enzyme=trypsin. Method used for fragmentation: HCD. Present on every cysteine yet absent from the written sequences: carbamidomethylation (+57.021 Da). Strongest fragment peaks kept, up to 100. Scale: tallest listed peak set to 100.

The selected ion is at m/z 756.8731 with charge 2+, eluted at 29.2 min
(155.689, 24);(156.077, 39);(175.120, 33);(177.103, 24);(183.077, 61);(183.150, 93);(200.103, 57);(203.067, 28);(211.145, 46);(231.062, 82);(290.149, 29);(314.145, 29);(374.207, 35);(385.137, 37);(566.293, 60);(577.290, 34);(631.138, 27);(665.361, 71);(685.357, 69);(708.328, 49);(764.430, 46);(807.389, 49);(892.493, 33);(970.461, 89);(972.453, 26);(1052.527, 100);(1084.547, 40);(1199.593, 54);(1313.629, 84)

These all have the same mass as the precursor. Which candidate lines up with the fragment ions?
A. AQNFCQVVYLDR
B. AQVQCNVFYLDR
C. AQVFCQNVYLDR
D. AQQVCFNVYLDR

Candidate A. In terms of matched b and y ions, the counts are 11 for A, 5 for B, 6 for C and 6 for D.

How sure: 99%
What each peak is: {"1052.527": "y8", "1313.629": "y10", "665.361": "y5", "183.077": "b2-NH3", "566.293": "y4", "200.103": "b2", "1199.593": "y9", "764.430": "y6", "374.207": "y6-NH3²⁺", "892.493": "y7", "175.120": "y1", "314.145": "b3", "290.149": "y2"}